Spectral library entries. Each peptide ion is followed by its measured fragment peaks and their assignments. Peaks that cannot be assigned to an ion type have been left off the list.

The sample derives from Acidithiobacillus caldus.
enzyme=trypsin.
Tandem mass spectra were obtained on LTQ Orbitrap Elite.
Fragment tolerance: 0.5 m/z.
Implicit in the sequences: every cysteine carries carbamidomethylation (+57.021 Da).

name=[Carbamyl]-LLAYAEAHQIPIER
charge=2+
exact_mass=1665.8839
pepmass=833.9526
mz | INTENSITY % | Ion
:--- | :--- | :---
341.19 | 22 | b3+
514.35 | 100 | y4+
515.36 | 19 | y4+ 13C
557.43 | 55 | b5-H2O+
575.34 | 21 | b5+
627.46 | 39 | y5+
663.94 | 37 | y11++
704.42 | 19 | b6+
755.56 | 24 | y6+
756.02 | 19 | y13++
825.02 | 28 | precursor-H2O++
892.58 | 51 | y7+
893.56 | 29 | y7+ 13C
912.50 | 21 | b8+
963.62 | 28 | y8+
1040.61 | 23 | b9+
1092.69 | 32 | y9+
1093.69 | 23 | y9+ 13C
1153.69 | 61 | b10+
1154.71 | 33 | b10+ 13C
1163.67 | 33 | y10+
1164.72 | 24 | y10+ 13C
Confidence: very likely

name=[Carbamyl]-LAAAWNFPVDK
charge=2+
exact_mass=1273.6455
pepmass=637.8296
mz | INTENSITY % | Ion
:--- | :--- | :---
228.08 | 13 | b2+
262.09 | 6 | y2+
299.16 | 22 | b3+
370.21 | 30 | b4+
440.27 | 3 | y4-H2O+
458.29 | 59 | y4+
524.31 | 9 | y9++
556.34 | 14 | b5+
559.86 | 6 | y10++
605.39 | 25 | y5+
628.86 | 11 | precursor-H2O++
670.43 | 6 | b6+
719.43 | 22 | y6+
817.47 | 100 | b7+
818.50 | 3 | b7+ 13C
888.55 | 5 | y7-NH3+
905.51 | 41 | y7+
976.55 | 21 | y8+
1013.61 | 5 | b9+
1047.64 | 5 | y9+
1118.62 | 5 | y10+
1128.62 | 9 | b10+
Confidence: very likely